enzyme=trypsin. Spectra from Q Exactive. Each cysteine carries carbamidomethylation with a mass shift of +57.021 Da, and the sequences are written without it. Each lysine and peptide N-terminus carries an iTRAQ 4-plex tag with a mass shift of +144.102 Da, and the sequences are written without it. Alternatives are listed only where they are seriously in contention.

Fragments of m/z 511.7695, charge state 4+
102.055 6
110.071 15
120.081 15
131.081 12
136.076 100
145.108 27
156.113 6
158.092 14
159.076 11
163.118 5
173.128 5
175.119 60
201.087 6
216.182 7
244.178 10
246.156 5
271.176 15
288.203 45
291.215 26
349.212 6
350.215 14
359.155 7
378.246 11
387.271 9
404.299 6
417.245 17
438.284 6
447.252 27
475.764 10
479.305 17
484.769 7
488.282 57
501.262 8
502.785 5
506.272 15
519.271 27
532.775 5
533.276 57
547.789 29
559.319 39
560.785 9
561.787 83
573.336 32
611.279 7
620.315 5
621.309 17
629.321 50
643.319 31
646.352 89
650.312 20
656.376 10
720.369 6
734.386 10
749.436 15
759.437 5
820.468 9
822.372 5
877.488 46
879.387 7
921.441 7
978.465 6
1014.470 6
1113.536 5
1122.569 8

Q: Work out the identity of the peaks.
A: 102.06 is imm(E), 120.08 is imm(F), 131.08 is internal SA-CO, 136.08 is imm(Y), 145.11 is cleaved tag, 158.09 is y1-NH3, 159.08 is internal SA, 175.12 is y1, 201.09 is internal AE, 216.18 is a1, 244.18 is b1, 271.18 is y2-NH3, 288.20 is y2, 359.16 is internal SAAE, 417.25 is y3, 447.25 is b5²⁺, 475.76 is b6²⁺, 488.28 is y4, 506.27 is b3, 533.28 is b7²⁺, 559.32 is y5, 561.79 is b8²⁺, 629.32 is y6-NH3, 643.32 is b9²⁺, 646.35 is y6, 759.44 is y7, 1122.57 is b8

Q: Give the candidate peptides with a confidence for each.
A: VFDKDGN(+0.98)GYISAAELR
Confidence: very strong

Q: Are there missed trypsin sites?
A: n = 1; after K4.

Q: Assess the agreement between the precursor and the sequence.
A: Computed m/z 511.7702, giving -1.3 ppm error.

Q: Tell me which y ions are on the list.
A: y1, y2, y3, y4, y5, y6 and y7.